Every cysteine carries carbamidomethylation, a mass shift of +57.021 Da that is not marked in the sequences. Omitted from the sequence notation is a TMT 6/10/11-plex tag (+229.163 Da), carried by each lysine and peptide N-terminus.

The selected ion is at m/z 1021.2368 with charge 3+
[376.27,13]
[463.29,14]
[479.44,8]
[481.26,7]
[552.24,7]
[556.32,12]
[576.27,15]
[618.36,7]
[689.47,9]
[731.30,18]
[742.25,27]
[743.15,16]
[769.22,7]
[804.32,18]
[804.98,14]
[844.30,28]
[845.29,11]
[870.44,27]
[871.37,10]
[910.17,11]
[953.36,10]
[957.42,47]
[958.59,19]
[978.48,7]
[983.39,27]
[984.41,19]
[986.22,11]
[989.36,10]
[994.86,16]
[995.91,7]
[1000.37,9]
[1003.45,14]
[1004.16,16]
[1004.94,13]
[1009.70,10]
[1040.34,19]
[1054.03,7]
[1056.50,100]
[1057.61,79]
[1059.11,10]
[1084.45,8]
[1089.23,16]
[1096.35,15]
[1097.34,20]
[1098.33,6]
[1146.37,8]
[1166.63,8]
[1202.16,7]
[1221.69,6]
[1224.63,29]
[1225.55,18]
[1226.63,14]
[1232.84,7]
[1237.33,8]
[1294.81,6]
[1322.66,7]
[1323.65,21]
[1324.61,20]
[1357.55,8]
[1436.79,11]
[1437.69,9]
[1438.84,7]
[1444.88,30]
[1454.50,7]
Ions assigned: 556.32: y4; 742.25: y6 +GE; 983.39: y8 +LQ; 1323.65: y11 +VQL; 1436.79: y12 +I; 804.98: y14²⁺ +TA; 1003.45: y18²⁺; 1166.63: y21²⁺ +IIV; 1294.81: y24²⁺ +GSI; 618.36: b4; 731.30: b5 +I; 844.30: b6 +I; 957.42: b7 +I; 1056.50: b8 +V; 1040.34: b18²⁺; 1322.66: b23²⁺; 870.44: y7 or b15²⁺; 1096.35: y9 or b19²⁺; 1224.63: b10 or y10; 743.15: y6+i; 845.29: b6+i; 958.59: b7+i; 984.41: y8+i; 1057.61: b8+i; 1324.61: y11+i; 1437.69: y12+i
What it could be:
  EDGSIIIVPATQTAIVQLLQGEHMLR, 99%
Modified residues: only the fixed ones | Theoretical neutral mass: 3060.6844 Da | Precursor error: +1.3 ppm | Explained intensity: 60% | Bond coverage: 13 of 25 | Protein's organism: Mus musculus | Stretches of unproven order: E1-D2, G3-S4, P9-Q12, T13-A14, V16-L18, L19-Q20, G21-E22, M24-R26

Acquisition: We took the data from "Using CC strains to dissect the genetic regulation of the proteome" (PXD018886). Source species: Mus musculus. Conditions of this sample: material: liver; strain: Collaborative Cross inbred strains (mixed); mixed: 10 Collaborative Cross mice of both sexes plus pooled reference channel. Cleavage enzyme: trypsin. Spectra were recorded on Orbitrap Fusion Lumos using CID fragmentation. Fragment m/z values are accurate only to about 0.5.